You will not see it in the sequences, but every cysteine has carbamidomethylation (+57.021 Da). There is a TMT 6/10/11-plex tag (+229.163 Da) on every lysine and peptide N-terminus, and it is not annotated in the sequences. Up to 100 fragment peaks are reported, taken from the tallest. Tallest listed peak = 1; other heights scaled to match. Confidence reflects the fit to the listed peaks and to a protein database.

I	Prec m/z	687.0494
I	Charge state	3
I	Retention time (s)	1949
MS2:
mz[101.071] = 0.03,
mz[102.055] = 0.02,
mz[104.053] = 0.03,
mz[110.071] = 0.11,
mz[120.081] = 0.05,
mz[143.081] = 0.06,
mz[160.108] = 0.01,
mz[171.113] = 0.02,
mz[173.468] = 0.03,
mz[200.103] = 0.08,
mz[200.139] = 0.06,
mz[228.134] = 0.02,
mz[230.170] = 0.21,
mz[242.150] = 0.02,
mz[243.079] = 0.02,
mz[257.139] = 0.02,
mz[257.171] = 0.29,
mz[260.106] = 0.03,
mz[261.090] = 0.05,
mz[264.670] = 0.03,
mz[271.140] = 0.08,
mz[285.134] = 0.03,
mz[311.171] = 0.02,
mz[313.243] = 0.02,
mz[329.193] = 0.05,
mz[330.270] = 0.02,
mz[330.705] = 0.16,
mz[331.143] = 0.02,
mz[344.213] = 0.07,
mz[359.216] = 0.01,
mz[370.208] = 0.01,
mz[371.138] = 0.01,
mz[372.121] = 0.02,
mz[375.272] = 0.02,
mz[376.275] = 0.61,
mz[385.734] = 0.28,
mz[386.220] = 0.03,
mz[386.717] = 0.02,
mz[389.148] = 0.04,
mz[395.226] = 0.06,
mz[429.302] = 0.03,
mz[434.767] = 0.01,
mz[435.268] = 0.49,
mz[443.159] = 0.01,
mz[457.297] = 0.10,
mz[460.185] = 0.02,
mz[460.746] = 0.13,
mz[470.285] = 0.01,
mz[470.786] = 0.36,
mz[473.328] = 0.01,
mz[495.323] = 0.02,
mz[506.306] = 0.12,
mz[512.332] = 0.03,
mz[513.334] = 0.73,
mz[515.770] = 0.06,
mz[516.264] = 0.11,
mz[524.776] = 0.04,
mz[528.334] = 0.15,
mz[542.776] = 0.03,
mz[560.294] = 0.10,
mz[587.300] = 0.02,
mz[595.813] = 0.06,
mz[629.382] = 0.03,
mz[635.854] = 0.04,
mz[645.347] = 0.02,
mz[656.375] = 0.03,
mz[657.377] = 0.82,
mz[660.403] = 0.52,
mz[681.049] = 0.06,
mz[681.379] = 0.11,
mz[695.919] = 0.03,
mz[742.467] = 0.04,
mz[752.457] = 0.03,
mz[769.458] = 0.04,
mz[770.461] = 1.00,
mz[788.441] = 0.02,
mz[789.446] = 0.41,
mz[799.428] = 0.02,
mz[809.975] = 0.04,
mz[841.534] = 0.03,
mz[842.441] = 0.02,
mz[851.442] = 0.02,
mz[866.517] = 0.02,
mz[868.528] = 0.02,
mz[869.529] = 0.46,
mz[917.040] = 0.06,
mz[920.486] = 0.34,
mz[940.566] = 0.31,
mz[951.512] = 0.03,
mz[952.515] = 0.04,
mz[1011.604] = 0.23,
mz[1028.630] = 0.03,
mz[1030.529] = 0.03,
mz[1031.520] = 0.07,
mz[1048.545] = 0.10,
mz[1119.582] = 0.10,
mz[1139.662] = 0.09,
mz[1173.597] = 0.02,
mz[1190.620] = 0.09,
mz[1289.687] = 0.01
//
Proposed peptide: NLAELVAAQMEFHK
Estimated probability: 99%
Close rivals: none
PTMs: only the fixed ones
Molecular formula: C87[13C]8H153N21[15N]2O25S
Matched intensity: 80%
Cleavages seen: 13 of 13
Taxon: Chaetomium thermophilum
What each peak is:
376.275	y1 +K
513.334	y2 +H
257.171	y2++
660.403	y3 +F
330.705	y3++
789.446	y4 +E
395.226	y4++
920.486	y5 +M
460.746	y5++
1048.545	y6 +Q
524.776	y6++
1119.582	y7 +A
560.294	y7++
1190.620	y8 +A
595.813	y8++
1289.687	y9 +V
645.347	y9++
344.213	b1 +N
457.297	b2 +L
528.334	b3 +A
657.377	b4 +E
770.461	b5 +L
869.529	b6 +V
940.566	b7 +A
1011.604	b8 +A
1139.662	b9 +Q
842.441	b13++
495.323	y2-H2O
386.220	y4-H2O++
386.717	y4-NH3++
1030.529	y6-H2O
1031.520	y6-NH3
515.770	y6-H2O++
516.264	y6-NH3++
1173.597	y8-NH3
587.300	y8-NH3++
752.457	b5-H2O
429.302	a2
629.382	a4
742.467	a5
841.534	a6
681.049	precursor-H2O+++
681.379	precursor-NH3+++
143.081	int(AA)
171.113	int(VA)
200.103	int(AQ)
242.150	int(VAA)
243.079	int(ME-H2O)
257.139	int(FH-CO)
260.106	int(QM)
261.090	int(ME)
271.140	int(AAQ)
285.134	int(FH)
331.143	int(AQM)
370.208	int(VAAQ)
371.138	int(QME-H2O)
389.148	int(QME)
460.185	int(AQME)
101.071	imm. Q
102.055	imm. E
104.053	imm. M
110.071	imm. H
120.081	imm. F
230.170	intact tag

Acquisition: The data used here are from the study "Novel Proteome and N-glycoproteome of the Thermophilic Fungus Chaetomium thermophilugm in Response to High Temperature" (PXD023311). Source organism: Thermochaetoides thermophila. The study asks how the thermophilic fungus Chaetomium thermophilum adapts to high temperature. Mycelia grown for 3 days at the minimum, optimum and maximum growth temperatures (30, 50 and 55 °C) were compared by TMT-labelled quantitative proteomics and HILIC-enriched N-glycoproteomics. Experimental condition: strain: CGMCC 3.17990; material: mycelium; medium: CCM medium; time: 3 days growth; temperature: 30, 50 and 55 °C mixed in one TMT set; fraction: 15. The protease here was trypsin. MS/MS on Q Exactive Plus, fragmentation by HCD.